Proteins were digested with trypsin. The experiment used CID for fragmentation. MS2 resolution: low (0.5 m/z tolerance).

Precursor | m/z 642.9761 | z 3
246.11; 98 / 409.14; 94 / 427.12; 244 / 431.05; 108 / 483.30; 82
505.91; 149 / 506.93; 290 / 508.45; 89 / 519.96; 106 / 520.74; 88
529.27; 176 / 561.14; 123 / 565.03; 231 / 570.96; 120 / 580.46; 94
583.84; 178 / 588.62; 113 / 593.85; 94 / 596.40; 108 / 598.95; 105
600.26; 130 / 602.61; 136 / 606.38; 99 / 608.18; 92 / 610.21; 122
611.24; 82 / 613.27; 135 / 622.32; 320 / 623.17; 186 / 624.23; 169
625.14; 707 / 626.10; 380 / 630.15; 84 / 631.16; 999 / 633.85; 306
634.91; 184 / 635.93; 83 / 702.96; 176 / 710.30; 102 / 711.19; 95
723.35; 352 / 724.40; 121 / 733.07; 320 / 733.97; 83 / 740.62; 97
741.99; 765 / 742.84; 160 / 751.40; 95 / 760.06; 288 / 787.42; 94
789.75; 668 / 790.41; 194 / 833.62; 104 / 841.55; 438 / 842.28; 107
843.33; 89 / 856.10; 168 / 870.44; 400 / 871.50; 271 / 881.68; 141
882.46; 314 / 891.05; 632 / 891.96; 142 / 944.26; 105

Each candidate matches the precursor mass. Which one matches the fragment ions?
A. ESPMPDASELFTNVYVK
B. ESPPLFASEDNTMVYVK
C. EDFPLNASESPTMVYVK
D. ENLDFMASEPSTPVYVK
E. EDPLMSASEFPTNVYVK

A. Totals of matched b and y ions: 11 for A, 6 for B, 9 for C, 4 for D and 6 for E.

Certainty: 99%
Explained peaks: 246.11 = y2, 409.14 = y3, 427.12 = b4-H2O, 508.45 = y4, 529.27 = b10 2+, 600.26 = y10 2+, 622.32 = y5, 710.30 = b13 2+ or b7-H2O, 723.35 = y6, 724.40 = y6 13C, 741.99 = y13 2+, 760.06 = b14 2+, 841.55 = b15 2+, 856.10 = y15 2+, 870.44 = y7, 871.50 = y7 13C, 891.05 = b16 2+, 944.26 = b9